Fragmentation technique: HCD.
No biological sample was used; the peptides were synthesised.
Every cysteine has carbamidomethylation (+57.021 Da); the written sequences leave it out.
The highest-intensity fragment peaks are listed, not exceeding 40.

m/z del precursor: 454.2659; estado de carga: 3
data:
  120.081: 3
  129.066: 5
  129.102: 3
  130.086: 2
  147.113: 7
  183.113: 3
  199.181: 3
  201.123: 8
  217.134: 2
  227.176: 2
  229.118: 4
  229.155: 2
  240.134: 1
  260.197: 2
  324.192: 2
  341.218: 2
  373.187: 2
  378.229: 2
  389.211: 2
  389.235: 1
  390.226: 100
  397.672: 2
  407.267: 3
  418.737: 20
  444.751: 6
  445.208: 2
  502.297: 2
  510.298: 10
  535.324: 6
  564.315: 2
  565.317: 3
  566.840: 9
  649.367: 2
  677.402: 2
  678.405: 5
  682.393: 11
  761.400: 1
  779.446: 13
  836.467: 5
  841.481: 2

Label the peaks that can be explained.
147.113 y(1)+ +K | 389.211 y(4)+ +NGA | 502.297 y(5)+ +I | 649.367 y(6)+ +F | 389.235 y(7)++ +K | 510.298 y(9)++ +LE | 566.840 y(10)++ +L | 378.229 y(10)+++ | 229.118 b(2)+ +EV | 129.102 y(1)-H2O+ | 130.086 y(1)-NH3+ | 444.751 y(8)-H2O++ | 324.192 b(3)-H2O+ | 841.481 b(7)-H2O+ | 201.123 a(2)+ | 120.081 F immonium

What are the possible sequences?
EVLLEKFINGAK
Confidence in the match: 0.99